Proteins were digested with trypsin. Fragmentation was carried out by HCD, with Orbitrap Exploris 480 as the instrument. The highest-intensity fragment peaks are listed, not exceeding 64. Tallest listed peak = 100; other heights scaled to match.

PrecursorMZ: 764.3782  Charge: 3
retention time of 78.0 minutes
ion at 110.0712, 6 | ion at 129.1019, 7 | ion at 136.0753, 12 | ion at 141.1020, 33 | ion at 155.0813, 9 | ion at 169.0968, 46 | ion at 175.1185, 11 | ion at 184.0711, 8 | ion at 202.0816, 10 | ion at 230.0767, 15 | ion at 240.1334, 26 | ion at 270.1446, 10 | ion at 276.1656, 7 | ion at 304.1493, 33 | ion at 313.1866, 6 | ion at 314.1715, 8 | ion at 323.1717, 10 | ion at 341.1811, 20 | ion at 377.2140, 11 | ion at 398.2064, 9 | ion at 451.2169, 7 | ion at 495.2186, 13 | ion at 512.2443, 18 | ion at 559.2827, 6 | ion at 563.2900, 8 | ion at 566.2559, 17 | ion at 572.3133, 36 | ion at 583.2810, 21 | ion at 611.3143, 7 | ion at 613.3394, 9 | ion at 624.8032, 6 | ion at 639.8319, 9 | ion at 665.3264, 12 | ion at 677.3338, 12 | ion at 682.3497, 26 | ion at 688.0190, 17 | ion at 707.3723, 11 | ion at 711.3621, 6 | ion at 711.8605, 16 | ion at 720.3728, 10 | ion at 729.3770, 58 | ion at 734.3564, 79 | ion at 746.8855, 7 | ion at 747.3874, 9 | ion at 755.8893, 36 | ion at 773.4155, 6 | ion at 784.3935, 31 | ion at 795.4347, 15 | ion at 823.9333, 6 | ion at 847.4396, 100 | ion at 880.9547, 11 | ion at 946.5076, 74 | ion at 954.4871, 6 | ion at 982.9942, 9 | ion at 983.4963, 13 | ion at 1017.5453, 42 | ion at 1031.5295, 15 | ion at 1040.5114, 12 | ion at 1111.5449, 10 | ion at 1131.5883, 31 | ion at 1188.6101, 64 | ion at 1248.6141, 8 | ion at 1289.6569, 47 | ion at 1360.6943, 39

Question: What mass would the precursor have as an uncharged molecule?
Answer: 2290.113 Da, obtained as 3 × (m/z − 1.00728).

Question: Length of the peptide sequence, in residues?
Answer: Length: 23 residues.

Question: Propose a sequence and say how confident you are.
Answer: NDPGFNTLAIHAGAQPDPATGAR
Certainty: high

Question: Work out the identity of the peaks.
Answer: y1 = 175.1185 | y6 = 572.3133 | y8 = 784.3935 | y10 = 983.4963 | y11 = 1040.5114 | y12 = 1111.5449 | y13 = 1248.6141 | y13 2+ = 624.8032 | y16 2+ = 773.4155 | y17 2+ = 823.9333 | y18 2+ = 880.9547 | y19 2+ = 954.4871 | y20 2+ = 982.9942 | y21 2+ = 1031.5295 | y21 3+ = 688.0190 | b2 = 230.0767 | y11-NH3 2+ = 512.2443 | a2 = 202.0816 | imm(H) = 110.0712